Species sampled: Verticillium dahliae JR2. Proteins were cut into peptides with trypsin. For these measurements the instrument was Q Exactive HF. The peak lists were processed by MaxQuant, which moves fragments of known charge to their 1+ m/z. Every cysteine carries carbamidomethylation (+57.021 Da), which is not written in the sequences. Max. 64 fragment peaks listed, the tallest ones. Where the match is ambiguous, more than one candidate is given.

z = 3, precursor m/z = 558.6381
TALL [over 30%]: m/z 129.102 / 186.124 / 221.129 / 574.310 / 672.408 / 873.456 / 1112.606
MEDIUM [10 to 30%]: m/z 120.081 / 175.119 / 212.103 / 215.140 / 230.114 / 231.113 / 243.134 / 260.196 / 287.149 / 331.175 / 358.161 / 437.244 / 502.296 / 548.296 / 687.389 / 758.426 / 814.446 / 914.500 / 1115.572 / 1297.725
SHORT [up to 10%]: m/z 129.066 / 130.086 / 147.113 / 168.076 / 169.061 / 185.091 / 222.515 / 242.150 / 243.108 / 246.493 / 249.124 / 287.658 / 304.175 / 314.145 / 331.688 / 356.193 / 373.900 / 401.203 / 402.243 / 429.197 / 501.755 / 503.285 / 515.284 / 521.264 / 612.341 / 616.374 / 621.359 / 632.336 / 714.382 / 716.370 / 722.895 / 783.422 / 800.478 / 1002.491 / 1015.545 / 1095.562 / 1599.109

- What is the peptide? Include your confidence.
  GATFGKPTNQGINQLK
Match confidence: firm, 99%

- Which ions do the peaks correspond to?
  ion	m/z
F immonium	120.081
b2	129.066
y1-18	129.102
y1-17	130.086
y1	147.113
b3-18	212.103
b3	230.114
y2	260.196
INQ internal	356.193
b10^2	501.755
y4	502.296
b11-18^2	521.264
y10-17^2	548.296
y11-17^2	612.341
y6	672.408
y13-17^2	714.382
y13^2	722.895
y7-17	783.422
y7	800.478
y8	914.500
b10	1002.491
y9	1015.545
y10-17	1095.562
y10	1112.606
y12	1297.725

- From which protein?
  Ribosomal protein L15 (VDGE_06768, A0A444S7U8), residues 104 to 119; it is shared, with other genes numbering 1.

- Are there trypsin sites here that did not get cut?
  None present.